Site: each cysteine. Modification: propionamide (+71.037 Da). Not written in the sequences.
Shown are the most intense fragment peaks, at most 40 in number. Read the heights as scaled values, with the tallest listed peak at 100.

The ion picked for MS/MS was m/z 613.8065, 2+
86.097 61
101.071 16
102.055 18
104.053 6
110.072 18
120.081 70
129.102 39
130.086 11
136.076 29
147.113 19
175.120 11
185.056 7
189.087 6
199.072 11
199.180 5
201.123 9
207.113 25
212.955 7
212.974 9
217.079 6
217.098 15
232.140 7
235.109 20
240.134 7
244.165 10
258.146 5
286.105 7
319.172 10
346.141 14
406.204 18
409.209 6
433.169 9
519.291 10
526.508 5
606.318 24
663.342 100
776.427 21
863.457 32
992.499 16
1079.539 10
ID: FSESLGSLSSGR
Probability correct: 0.99
Chemical formula: C51H83N15O20 | Monoisotopic mass: 1225.5939 Da | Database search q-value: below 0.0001 | Source protein: Acyl-coenzyme A oxidase (ACOX3, A0AAA9SE78) | Protein positions: 297-308 | Observed mass: 1225.598 Da
Peak annotations: y(1)+ = 175.12, y(2)+ = 232.14, y(3)+ = 319.17, y(4)+ = 406.20, y(5)+ = 519.29, y(6)+ = 606.32, y(7)+ = 663.34, y(8)+ = 776.43, y(9)+ = 863.46, y(10)+ = 992.50, y(11)+ = 1079.54, b(2)+ = 235.11, b(2)-H2O+ = 217.10, b(3)-H2O+ = 346.14, b(4)-H2O+ = 433.17, a(2)+ = 207.11, internal SL = 201.12, internal SLG-H2O = 240.13, internal SLG = 258.15, imm L/I = 86.10, imm E = 102.06, imm F = 120.08

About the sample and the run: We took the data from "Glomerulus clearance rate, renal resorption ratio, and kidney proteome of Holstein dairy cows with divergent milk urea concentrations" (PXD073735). The sample under study is from Bos taurus. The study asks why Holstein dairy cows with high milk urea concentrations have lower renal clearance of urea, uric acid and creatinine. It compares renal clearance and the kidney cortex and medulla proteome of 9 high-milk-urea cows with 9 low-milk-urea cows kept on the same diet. Recorded for this sample: strain: German Holstein; material: kidney cortex and medulla; medium: total mixed ration, 15% crude protein. The proteins underwent trypsin digestion. Spectra were acquired on Q Exactive HF.